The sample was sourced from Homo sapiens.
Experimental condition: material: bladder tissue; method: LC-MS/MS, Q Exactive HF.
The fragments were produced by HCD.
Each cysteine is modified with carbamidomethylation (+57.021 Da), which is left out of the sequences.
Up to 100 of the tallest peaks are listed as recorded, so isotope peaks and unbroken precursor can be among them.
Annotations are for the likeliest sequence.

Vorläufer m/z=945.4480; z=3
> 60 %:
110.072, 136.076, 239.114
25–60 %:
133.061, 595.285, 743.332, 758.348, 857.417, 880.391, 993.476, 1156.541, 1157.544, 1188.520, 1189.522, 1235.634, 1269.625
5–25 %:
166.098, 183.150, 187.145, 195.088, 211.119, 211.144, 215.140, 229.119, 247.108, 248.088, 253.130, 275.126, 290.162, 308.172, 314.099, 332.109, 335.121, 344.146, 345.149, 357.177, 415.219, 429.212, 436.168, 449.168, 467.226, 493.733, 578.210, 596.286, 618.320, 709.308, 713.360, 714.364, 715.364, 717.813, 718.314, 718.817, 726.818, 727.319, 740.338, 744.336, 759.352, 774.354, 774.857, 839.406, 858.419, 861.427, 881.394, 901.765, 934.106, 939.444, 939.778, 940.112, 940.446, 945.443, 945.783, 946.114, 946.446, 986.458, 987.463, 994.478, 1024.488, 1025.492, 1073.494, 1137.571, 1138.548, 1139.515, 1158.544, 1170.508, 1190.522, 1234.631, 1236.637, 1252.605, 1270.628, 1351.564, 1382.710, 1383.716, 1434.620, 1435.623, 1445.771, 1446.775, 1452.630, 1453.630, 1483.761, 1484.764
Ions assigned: y1 = 133.06; y2 = 248.09; y3 = 335.12; y4 = 436.17; y7 = 743.33; y8 = 880.39; y9 = 993.48; y10 = 1156.54; y11 = 1269.63; y12 = 1382.71; y13 = 1483.76; b2 = 239.11; b4 = 467.23; b5 = 595.29; b6 = 758.35; b7 = 857.42; b7^2 = 429.21; b8 = 986.46; b8^2 = 493.73; b9 = 1073.49; b10 = 1188.52; b12 = 1452.63; b12^2 = 726.82; y10-NH3 = 1139.52; y11-NH3 = 1252.61; b6-H2O = 740.34; b7-H2O = 839.41; b10-H2O = 1170.51; b12-H2O = 1434.62; b12-H2O^2 = 717.81; b13-H2O^2 = 774.35; a2 = 211.12; prec-H2O^3 = 939.44; prec^3 = 945.44; int TL-CO = 187.15; int HG = 195.09; int TL = 215.14; int LD = 229.12; int HH = 275.13; int HGL = 308.17; int ESD-H2O = 314.10; int ESD = 332.11; int LDQ = 357.18; H immonium = 110.07; Y immonium = 136.08; b5 13C = 596.29; b12-H2O^2 13C = 718.31; b12-H2O^2 13C2 = 718.82; b12^2 13C = 727.32; y7 13C = 744.34; b6 13C = 759.35; b13-H2O^2 13C = 774.86; b7 13C = 858.42; y8 13C = 881.39; prec-H2O^3 13C = 939.78; prec-H2O^3 13C2 = 940.11; prec-H2O^3 13C3 = 940.45; prec^3 13C = 945.78; prec^3 13C2 = 946.11; prec^3 13C3 = 946.45; b8 13C = 987.46; y9 13C = 994.48; y10 13C = 1157.54; y10 13C2 = 1158.54; b10 13C = 1189.52; b10 13C2 = 1190.52; y11 13C = 1270.63; y12 13C = 1383.72; b12-H2O 13C = 1435.62; b12 13C = 1453.63; y13 13C = 1484.76
Proposed sequence: HTLDQYVESDYTLLYLHHGLTSDN (99%)
Monoisotopic mass: 2833.3195 Da
Mass error: +0.9 ppm
Bond coverage: 19 of 23
Protein's organism: Homo sapiens
Neutral mass: 2833.322 Da
Order not shown by the fragments: H1-T2, L3-D4, H18-L20